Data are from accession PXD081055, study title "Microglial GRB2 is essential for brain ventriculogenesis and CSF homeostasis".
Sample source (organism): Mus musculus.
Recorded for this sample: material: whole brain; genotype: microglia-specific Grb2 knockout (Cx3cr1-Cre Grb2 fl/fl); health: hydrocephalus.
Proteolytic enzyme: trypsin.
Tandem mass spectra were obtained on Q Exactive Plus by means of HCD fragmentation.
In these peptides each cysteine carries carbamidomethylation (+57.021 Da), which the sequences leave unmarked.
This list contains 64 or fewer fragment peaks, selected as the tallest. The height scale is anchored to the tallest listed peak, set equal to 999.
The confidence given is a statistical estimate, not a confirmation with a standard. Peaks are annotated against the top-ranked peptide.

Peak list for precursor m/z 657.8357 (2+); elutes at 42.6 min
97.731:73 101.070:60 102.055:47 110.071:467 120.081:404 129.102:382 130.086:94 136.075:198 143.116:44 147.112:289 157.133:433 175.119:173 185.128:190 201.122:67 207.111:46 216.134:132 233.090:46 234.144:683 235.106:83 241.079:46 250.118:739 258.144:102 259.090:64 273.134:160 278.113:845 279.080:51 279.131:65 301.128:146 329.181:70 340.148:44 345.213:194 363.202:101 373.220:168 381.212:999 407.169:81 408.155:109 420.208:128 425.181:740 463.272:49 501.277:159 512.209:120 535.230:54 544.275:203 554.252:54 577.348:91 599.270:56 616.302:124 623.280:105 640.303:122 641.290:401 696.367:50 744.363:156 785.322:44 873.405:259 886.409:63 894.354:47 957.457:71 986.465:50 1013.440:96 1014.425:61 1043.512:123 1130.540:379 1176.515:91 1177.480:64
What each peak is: a2 (157.13); y10 (1130.54); y7 (873.41); b2 (185.13); y1 (175.12); y3 (373.22); y4 (501.28); y6 (744.36); y5 (616.30); y9 (1043.51); b4 (329.18); imm(Q) (101.07); imm(E) (102.06)
Best hit: AISGLEQDQPTR, probability 0.99
Modified residues: none
Cleavages seen: 9 of 11
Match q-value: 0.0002
Source protein: Zinc finger protein ZPR1 (Zpr1, Q62384)
Neutral mass: 1313.657 Da
Order taken from the database: A1-I2, P10-T11